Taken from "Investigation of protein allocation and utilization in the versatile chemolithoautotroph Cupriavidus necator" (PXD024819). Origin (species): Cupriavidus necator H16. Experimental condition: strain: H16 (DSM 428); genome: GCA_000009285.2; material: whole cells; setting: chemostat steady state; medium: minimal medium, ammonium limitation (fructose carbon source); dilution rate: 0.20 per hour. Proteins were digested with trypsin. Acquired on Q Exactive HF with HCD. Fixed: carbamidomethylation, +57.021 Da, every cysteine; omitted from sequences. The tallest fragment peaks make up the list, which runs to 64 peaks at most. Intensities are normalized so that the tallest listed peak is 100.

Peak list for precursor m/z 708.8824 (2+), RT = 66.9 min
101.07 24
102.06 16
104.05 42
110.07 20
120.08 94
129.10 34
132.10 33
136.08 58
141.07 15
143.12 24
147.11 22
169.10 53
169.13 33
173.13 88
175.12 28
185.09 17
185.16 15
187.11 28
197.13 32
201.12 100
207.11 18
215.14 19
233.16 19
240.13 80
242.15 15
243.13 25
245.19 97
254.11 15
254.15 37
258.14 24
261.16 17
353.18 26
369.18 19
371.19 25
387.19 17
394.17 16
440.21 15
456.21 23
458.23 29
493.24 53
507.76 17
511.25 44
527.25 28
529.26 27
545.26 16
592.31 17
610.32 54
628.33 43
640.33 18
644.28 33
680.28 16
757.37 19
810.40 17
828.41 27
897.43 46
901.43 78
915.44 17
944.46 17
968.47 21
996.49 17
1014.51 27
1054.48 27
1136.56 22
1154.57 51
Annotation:
132.10 → y1
169.10 → b2-18
187.11 → b2
240.13 → b3-18
245.19 → y2
258.14 → b3
371.19 → int. PSSV
387.19 → int. GTDL
511.25 → b6-18
529.26 → b6
610.32 → b7-18
628.33 → b7
901.43 → b10
996.49 → b11-18
1014.51 → b11
1154.57 → b13-18
Peptide: VSAPSSVGTDLASLL (confidence 99%)
PTMs: none; Formula: C61H105N15O23; Explained intensity: 34%; Bond coverage: 8 of 14; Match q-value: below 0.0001; Species: Cupriavidus necator; Measured neutral mass: 1415.750 Da